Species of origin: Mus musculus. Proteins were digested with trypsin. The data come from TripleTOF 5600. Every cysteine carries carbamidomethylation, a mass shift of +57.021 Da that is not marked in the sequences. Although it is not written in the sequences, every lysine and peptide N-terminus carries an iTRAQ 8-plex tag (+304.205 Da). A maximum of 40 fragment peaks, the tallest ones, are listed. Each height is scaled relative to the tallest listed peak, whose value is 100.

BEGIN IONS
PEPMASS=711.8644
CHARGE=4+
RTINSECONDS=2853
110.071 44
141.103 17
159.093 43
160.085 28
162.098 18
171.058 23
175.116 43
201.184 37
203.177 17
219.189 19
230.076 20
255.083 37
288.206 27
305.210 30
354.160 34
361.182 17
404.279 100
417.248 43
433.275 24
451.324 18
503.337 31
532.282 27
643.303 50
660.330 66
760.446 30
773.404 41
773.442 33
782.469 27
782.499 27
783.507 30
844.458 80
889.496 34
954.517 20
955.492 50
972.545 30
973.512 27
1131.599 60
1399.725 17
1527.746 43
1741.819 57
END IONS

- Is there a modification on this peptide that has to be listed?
  Negative.

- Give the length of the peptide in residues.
  21 residues.

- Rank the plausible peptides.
  VVQEENQHMQMTIQALQDELR
Match confidence: very strong, 99%

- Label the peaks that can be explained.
  * 110.071 = H immonium
* 175.116 = y(1)
* 288.206 = y(2)
* 404.279 = b(1)
* 417.248 = y(3)
* 532.282 = y(4)
* 643.303 = y(5)-NH3
* 660.330 = y(5)
* 760.446 = b(4)
* 773.404 = y(6)
* 844.458 = y(7)
* 889.496 = b(5)
* 954.517 = y(8)-H2O
* 955.492 = y(8)-NH3
* 1131.599 = b(7)
* 1527.746 = b(10)
* 1741.819 = b(12)-H2O

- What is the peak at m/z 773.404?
  The peak at m/z 773.404 belongs to y(6), i.e. the last 6 residues (LQDELR), charge 1+.

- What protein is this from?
  ELKS/Rab6-interacting/CAST family member 1 (Erc1, Q99MI1), residues 217 to 237.